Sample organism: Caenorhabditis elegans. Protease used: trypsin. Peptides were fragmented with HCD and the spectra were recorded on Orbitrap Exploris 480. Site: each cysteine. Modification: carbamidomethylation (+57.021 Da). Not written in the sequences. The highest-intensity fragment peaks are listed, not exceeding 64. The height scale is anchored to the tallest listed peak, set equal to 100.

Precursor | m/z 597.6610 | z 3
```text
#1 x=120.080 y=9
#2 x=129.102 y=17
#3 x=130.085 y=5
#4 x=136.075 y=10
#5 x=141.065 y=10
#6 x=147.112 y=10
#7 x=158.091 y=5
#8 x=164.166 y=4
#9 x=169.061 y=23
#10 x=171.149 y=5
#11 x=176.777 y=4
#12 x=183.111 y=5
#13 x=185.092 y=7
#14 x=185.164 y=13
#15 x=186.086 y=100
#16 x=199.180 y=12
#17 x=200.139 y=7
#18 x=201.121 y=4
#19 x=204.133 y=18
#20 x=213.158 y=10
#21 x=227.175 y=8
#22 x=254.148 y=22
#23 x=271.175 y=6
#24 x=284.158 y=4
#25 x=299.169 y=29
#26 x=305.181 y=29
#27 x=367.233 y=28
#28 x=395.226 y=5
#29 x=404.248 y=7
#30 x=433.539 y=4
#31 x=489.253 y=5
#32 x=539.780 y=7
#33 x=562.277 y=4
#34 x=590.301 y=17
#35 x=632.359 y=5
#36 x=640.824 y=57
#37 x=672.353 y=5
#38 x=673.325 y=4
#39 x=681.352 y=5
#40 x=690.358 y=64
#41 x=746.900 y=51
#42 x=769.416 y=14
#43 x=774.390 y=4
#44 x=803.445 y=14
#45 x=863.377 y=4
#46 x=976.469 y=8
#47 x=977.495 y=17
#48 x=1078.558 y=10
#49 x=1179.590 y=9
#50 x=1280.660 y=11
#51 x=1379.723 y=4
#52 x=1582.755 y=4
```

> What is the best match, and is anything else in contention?
ANIIVTTTGCKDIVTGK
ID confidence: very high
Next best: none close

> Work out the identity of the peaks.
186.086: b2; 690.358: y13++; 640.824: y12++; 746.900: y14++; 305.181: y3; 299.169: b3; 169.061: b2-NH3; 204.133: y2; 590.301: y11++; 977.495: y9; 129.102: y1-H2O; 803.445: y15++; 185.164: IV-CO internal; 199.180: II-CO internal; 1280.660: y12; 1078.558: y10; 147.112: y1; 213.158: IV internal; 1179.590: y11; 227.175: II internal; 404.248: y4; 539.780: y10++; 271.175: a3; 130.085: y1-NH3; 158.091: a2; 489.253: y9++; 395.226: b4-NH3; 632.359: y6; 183.111: VT-H2O internal; 681.352: y13-H2O++; 1379.723: y13; 201.121: VT internal

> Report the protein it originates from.
Adenosylhomocysteinase (ahcy-1, P27604), residues 271 to 287.

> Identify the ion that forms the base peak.
Assignment for m/z 186.086: b2, i.e. the first 2 residues (AN), charge 1+.